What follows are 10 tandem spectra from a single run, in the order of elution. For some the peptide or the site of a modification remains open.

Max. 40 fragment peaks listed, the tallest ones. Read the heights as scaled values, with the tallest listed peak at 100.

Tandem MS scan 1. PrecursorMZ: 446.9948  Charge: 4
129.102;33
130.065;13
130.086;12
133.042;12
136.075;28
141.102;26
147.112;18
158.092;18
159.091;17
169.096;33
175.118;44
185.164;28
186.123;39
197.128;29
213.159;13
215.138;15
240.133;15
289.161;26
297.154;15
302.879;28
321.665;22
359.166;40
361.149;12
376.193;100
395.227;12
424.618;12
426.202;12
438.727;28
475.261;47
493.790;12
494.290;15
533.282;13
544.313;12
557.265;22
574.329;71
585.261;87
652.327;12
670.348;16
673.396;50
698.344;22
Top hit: SDRPELTGAK(+57.02)VVVSGGR, more likely than not
Assigned peaks: {"376.193": "y4", "585.261": "b5", "574.329": "y6", "673.396": "y7", "475.261": "y5", "175.118": "y1", "359.166": "b3", "197.128": "int(LT-H2O)", "289.161": "y3", "698.344": "b6", "557.265": "a5", "158.092": "y1-NH3", "670.348": "a6", "215.138": "int(LT)", "494.290": "y10²⁺+i", "493.790": "y10²⁺", "544.313": "y11²⁺"}

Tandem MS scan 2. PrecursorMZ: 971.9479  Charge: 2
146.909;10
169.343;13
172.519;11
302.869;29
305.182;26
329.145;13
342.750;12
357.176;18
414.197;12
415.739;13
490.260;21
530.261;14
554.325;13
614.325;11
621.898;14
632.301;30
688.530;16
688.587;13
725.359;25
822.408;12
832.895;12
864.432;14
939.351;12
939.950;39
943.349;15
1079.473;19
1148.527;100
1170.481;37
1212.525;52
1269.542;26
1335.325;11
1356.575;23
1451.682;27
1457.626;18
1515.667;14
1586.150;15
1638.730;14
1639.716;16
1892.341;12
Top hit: AAVDAGFVPNDM(+15.99)QVGQTGK with a sodium ion in place of a proton (+21.982 Da) (unlocalised), about even
Assigned peaks: {"1148.527": "y11-CH4SO", "1212.525": "y11", "939.950": "p-CH4SO²⁺", "632.301": "b7", "1451.682": "y14-CH4SO", "305.182": "y3", "490.260": "y5", "1079.473": "b11", "357.176": "b4"}

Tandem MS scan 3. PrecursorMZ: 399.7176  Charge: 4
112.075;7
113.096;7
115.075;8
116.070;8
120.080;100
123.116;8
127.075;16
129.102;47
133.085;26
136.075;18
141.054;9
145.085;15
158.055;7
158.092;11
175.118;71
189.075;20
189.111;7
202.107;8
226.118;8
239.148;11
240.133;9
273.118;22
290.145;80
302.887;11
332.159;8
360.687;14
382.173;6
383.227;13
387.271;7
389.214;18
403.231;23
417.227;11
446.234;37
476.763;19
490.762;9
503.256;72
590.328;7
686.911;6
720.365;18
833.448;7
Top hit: DKYK(+57.02)QIFLGGVDR, about even or DK(+57.02)YKQIFLGGVDR, less likely
Assigned peaks for the leading candidate: {"120.080": "imm(F)", "290.145": "y2", "503.256": "y5", "175.118": "y1", "446.234": "y4", "273.118": "y2-NH3", "136.075": "imm(Y)", "389.214": "y3", "720.365": "b5", "360.687": "b5²⁺", "417.227": "b6²⁺", "158.092": "y1-NH3", "490.762": "b7²⁺", "226.118": "b2-H2O", "590.328": "int(YK(+57.02)QI)", "833.448": "b6"}

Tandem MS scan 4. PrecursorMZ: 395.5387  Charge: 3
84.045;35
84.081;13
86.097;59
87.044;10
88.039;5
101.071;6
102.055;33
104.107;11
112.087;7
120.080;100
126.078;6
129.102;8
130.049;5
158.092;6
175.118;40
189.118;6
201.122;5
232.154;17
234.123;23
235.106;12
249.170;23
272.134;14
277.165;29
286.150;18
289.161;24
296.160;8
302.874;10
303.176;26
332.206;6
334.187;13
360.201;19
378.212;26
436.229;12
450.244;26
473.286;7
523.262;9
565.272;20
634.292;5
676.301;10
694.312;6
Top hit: (+26.02)-IHTLEDFQR, highly likely
Assigned peaks: {"120.080": "imm(F)", "86.097": "imm(L/I)", "175.118": "y1", "84.045": "imm(E-H2O)", "102.055": "imm(E)", "277.165": "b2", "450.244": "y3", "378.212": "b3", "303.176": "y2", "249.170": "a2", "565.272": "y4", "360.201": "b3-H2O", "286.150": "y2-NH3", "676.301": "y5-H2O", "473.286": "b4-H2O", "112.087": "imm(R-NH3)", "694.312": "y5", "158.092": "y1-NH3", "101.071": "imm(Q)", "88.039": "imm(D)"}

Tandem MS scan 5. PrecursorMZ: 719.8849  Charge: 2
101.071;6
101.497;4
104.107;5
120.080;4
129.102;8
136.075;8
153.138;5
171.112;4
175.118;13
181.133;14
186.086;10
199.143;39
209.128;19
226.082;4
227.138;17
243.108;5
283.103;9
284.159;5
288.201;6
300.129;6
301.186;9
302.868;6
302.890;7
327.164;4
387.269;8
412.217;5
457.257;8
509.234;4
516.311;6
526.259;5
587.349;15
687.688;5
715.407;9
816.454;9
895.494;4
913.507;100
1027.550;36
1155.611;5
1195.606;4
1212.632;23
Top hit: (+42.01)-ALGQNPTQAEVLR, more likely than not
Assigned peaks: {"913.507": "y8", "199.143": "a2", "1027.550": "y9", "1212.632": "y11", "209.128": "b2-H2O", "227.138": "b2", "587.349": "y5", "175.118": "y1", "186.086": "int(GQ)", "816.454": "y7", "715.407": "y6", "387.269": "y3", "457.257": "y8²⁺", "288.201": "y2", "516.311": "y4", "101.071": "imm(Q)", "300.129": "int(GQN)", "284.159": "b3", "412.217": "b4", "526.259": "b5", "243.108": "int(QN)", "1155.611": "y10", "895.494": "y8-H2O", "509.234": "b5-NH3", "1195.606": "y11-NH3", "171.112": "int(LG)", "327.164": "int(PTQ)"}

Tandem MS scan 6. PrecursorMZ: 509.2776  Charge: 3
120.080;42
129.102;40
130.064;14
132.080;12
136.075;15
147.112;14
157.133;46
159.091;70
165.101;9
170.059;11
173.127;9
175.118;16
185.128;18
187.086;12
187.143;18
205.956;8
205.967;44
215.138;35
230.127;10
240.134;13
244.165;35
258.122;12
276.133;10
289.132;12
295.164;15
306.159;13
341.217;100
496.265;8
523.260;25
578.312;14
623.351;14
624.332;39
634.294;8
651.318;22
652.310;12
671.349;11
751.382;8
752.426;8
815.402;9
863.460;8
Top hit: LAWFQQKPGQ(+0.98)PPK, highly likely
Assigned peaks: {"341.217": "y3", "159.091": "imm(W)", "157.133": "a2", "120.080": "imm(F)", "129.102": "y1-H2O", "624.332": "y6", "244.165": "y2", "185.128": "b2", "147.112": "y1", "578.312": "y10²⁺", "258.122": "int(AW)", "671.349": "y11²⁺", "230.127": "int(AW-CO)", "276.133": "int(FQ)", "496.265": "y9-NH3²⁺", "752.426": "y7", "863.460": "y8-NH3"}

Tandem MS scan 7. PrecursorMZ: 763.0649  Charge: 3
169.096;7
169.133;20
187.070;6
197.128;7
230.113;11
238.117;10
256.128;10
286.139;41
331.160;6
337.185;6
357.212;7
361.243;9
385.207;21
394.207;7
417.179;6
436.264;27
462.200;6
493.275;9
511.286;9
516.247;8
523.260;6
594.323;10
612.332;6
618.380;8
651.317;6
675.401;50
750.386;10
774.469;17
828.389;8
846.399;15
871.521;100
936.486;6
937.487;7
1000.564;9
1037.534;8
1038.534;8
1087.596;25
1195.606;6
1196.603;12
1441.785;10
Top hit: ADVVMTQTPASVSEPVGGTVTIK, more likely than not
Assigned peaks: {"871.521": "y9", "675.401": "y7", "286.139": "b3", "436.264": "y9²⁺", "1087.596": "y11", "385.207": "b4", "169.133": "int(PV-CO)", "774.469": "y8", "846.399": "b8", "230.113": "int(TQ)", "256.128": "int(PAS)", "238.117": "int(PAS-H2O)", "1441.785": "y15", "361.243": "y3", "1000.564": "y10", "511.286": "int(PVGGTV)", "618.380": "y6", "516.247": "b5", "828.389": "b8-H2O", "197.128": "int(PV)", "357.212": "a4", "169.096": "int(PA)", "331.160": "int(TQT)", "462.200": "int(MTQT)", "187.070": "b2"}

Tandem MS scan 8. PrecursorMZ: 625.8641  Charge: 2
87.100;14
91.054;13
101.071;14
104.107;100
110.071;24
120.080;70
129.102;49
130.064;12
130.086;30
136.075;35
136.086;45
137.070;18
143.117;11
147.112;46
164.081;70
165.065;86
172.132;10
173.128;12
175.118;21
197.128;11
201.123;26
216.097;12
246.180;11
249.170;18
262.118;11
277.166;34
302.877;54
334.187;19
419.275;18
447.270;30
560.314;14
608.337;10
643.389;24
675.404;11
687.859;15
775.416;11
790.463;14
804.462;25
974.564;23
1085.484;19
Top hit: (+26.02)-HLGLPVFNTVK, highly likely
Assigned peaks: {"120.080": "imm(F)", "164.081": "b1", "129.102": "y1-H2O", "147.112": "y1", "136.086": "a1", "277.166": "b2", "447.270": "b4", "130.086": "y1-NH3", "201.123": "int(TV)", "804.462": "y7", "643.389": "b6", "110.071": "imm(H)", "974.564": "y9", "334.187": "b3", "249.170": "a2", "419.275": "a4", "790.463": "b7", "173.128": "int(TV-CO)", "216.097": "int(NT)", "246.180": "y2", "262.118": "int(FN)", "197.128": "int(PV)", "608.337": "y5"}

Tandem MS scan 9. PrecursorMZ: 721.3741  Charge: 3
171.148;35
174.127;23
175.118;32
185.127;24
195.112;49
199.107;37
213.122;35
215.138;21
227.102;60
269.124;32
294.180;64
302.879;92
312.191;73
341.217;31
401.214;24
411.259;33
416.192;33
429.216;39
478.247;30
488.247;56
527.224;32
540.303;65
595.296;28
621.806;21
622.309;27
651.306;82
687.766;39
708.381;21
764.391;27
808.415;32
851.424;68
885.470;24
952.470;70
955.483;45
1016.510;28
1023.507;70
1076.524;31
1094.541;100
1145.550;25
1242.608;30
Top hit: (+26.02)-VSVVEPGNFIAATSLYSPER, highly likely
Assigned peaks: {"1094.541": "y10", "651.306": "y5", "312.191": "b3", "1023.507": "y9", "952.470": "y8", "851.424": "y7", "540.303": "b5", "294.180": "b3-H2O", "227.102": "int(EP)", "488.247": "y4", "195.112": "b2-H2O", "955.483": "b9", "199.107": "int(EP-CO)", "213.122": "b2", "416.192": "int(PGNF)", "411.259": "b4", "808.415": "b8", "269.124": "int(PGN)", "175.118": "y1", "1076.524": "y10-H2O", "764.391": "y6", "401.214": "y3", "185.127": "a2"}

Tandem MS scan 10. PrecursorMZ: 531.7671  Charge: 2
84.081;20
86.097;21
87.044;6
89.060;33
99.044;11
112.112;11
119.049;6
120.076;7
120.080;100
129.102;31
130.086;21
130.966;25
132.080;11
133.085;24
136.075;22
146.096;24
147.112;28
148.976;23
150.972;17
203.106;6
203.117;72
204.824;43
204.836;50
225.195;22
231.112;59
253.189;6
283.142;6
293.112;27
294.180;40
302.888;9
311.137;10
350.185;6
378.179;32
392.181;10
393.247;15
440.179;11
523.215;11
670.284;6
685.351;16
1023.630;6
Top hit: (+26.02)-FGFYEVFK, highly likely
Assigned peaks: {"120.080": "imm(F)", "203.117": "a2", "231.112": "b2", "294.180": "y2", "378.179": "b3", "129.102": "y1-H2O", "147.112": "y1", "293.112": "int(YE)", "146.096": "a1", "136.075": "imm(Y)", "130.086": "y1-NH3", "84.081": "imm(K-NH3)", "685.351": "y5", "393.247": "y3", "440.179": "int(FYE)", "311.137": "int(FY)", "392.181": "int(YEV)", "670.284": "b5", "350.185": "a3", "283.142": "int(FY-CO)"}

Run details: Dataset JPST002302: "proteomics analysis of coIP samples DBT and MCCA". Sampled organism(s): Mus musculus. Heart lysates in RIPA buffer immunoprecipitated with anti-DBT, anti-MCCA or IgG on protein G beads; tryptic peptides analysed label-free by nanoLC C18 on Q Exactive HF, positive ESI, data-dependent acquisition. Sample details: treatment: anti-DBT antibody pull-down. Digestion enzyme: trypsin. Dissociation method: HCD.